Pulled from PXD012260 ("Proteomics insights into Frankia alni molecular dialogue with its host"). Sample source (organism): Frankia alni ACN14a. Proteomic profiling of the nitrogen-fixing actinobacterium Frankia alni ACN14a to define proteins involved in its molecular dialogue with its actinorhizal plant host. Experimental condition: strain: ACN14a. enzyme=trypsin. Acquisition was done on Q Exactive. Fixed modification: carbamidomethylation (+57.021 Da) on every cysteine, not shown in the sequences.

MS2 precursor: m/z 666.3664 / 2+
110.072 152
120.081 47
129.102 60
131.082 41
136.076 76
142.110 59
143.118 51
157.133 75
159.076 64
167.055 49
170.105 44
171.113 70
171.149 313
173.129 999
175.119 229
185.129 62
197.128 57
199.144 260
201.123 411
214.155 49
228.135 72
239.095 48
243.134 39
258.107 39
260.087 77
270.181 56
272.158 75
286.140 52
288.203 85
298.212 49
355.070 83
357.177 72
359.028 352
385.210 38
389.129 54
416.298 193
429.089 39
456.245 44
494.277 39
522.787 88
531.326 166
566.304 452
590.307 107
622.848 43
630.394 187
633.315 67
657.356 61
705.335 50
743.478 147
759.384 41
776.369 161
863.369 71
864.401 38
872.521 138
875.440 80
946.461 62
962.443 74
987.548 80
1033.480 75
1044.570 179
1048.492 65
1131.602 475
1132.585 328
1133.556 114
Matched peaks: y1 at 175.119; y2 at 288.203; y3 at 416.298; y4 at 531.326; y5 at 630.394; y6 at 743.478; y7 at 872.521; y8 at 987.548; y8++ at 494.277; y9 at 1044.570; y9++ at 522.787; y10 at 1131.602; y10++ at 566.304; y11++ at 622.848; b2 at 201.123; a2 at 173.129; precursor-H2O++ at 657.356; int(EL) at 243.134; int(SGD) at 260.087; int(SGDE) at 389.129
Shortlist:
1. SLSGDELVDKLR	very likely, 90%
Monoisotopic mass: 1330.7092 Da
Share of listed intensity explained: 52%
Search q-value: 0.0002
From protein: Large ribosomal subunit protein uL29 (rpmC, Q0RRR3)
Residues: 12-23
Residues whose order the peaks leave open: none
Further peaks fit a co-eluting peptide: VVVAVDDSELER, 2+, precursor 665.85. Ions: b2 at 199.144; b3 at 298.212; y7 at 863.369; y8 at 962.443; y9 at 1033.480